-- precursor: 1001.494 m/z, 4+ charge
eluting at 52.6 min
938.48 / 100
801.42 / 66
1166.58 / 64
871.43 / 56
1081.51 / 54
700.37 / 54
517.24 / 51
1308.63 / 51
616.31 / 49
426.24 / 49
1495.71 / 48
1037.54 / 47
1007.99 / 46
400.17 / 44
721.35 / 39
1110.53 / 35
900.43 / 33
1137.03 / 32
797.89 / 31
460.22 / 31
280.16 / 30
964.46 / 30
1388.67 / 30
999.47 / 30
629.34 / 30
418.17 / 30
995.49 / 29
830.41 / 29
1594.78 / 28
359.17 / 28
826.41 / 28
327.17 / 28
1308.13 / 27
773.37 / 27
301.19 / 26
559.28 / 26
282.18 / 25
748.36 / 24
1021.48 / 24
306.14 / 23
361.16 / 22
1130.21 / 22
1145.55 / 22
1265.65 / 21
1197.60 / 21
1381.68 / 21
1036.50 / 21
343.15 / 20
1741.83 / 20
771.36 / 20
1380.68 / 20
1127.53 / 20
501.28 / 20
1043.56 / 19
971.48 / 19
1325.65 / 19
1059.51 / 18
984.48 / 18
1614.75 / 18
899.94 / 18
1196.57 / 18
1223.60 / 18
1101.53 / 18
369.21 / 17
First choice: (+57.02)-VTC(+57.02)VVVDISKDDPEVQFSWFVDDVEVHTAQTQPR, 65%
Observed mass: 4001.947 Da
Labelled peaks: 938.48 y8, 801.42 y7, 1166.58 y10, 871.43 y15^2+, 1081.51 y18^2+, 700.37 y6, 517.24 b4, 1308.63 y22^2+ 13C, 616.31 b5, 1495.71 y13, 1037.54 y9, 1007.99 y17^2+, 400.17 b3-H2O, 721.35 y18^3+, 1137.03 y19-NH3^2+, 797.89 y14^2+, 460.22 internal TC(+57.02)VV, 964.46 y16^2+, 1388.67 b12, 999.47 y17-NH3^2+, 629.34 y5, 418.17 b3, 830.41 b7, 1594.78 y14, 359.17 internal C(+57.02)VV, 327.17 internal TQP, 1308.13 y22^2+, 748.36 y13^2+, 361.16 internal TC(+57.02)V, 1145.55 y19^2+, 1265.65 y11, 1381.68 y12 13C, 343.15 internal TC(+57.02)V-H2O, 1741.83 y15, 1380.68 y12, 501.28 y4, 1614.75 b14, 1196.57 b20-NH3^2+

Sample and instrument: The proteins had been digested by trypsin. Setup: Q Exactive, HCD.